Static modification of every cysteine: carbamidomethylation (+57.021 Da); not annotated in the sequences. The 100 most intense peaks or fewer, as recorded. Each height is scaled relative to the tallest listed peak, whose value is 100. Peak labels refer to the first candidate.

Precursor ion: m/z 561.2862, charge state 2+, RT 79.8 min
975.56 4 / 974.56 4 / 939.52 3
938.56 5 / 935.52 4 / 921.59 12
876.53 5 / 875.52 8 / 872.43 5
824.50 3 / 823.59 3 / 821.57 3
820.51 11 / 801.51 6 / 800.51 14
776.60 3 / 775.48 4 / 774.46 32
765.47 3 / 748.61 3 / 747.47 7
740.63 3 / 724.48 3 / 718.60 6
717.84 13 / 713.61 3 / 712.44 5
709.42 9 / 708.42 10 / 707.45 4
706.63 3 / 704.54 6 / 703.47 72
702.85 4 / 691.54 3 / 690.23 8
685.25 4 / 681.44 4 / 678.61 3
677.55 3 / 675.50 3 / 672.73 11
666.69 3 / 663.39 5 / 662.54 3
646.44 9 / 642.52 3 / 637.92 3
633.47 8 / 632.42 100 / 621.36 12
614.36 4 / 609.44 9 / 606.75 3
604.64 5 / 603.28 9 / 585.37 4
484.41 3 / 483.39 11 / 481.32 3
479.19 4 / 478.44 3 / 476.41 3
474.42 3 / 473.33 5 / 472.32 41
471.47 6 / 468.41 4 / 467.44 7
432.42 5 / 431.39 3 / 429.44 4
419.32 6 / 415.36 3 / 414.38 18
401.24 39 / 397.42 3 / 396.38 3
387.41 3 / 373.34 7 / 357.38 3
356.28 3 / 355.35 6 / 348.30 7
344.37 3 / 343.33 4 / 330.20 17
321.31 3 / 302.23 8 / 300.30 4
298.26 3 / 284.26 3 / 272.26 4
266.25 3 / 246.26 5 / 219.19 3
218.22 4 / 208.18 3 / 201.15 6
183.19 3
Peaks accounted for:
183.19,b2-H2O
201.15,b2
218.22,y2
300.30,y3-NH3
330.20,b3-H2O
348.30,b3
396.38,y4-H2O
401.24,b4-H2O
414.38,y4
415.36,y4 iso1
419.32,b4
472.32,b5-H2O
473.33,b5-H2O iso1
483.39,y5-H2O
603.28,b6-H2O
621.36,b6
632.42,y6
633.47,y6 iso1
703.47,y7
704.54,y7 iso1
708.42,b7
774.46,y8
775.48,y8 iso1
921.59,y9
974.56,y10-H2O
ID: EAFAAMSPVAK
How sure: 99%
Modifications: none
Molecular formula: C50H80N12O15S
Calculated mass: 1120.5587 Da
Precursor mass error: -0.7 ppm
Intensity explained: 56%
Organism: Bdellovibrio bacteriovorus

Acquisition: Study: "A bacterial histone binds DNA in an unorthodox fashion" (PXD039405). Sample conditions: organism: Bdellovibrio bacteriovorus; material: cells; extract: sucrose gradient top fraction (soluble cytosolic proteins); method: LTQ Orbitrap Velos, CID, 120 min stepped gradient. Proteins were subjected to digestion with trypsin. Fragmentation | CID. Fragment tolerance: 0.5 m/z.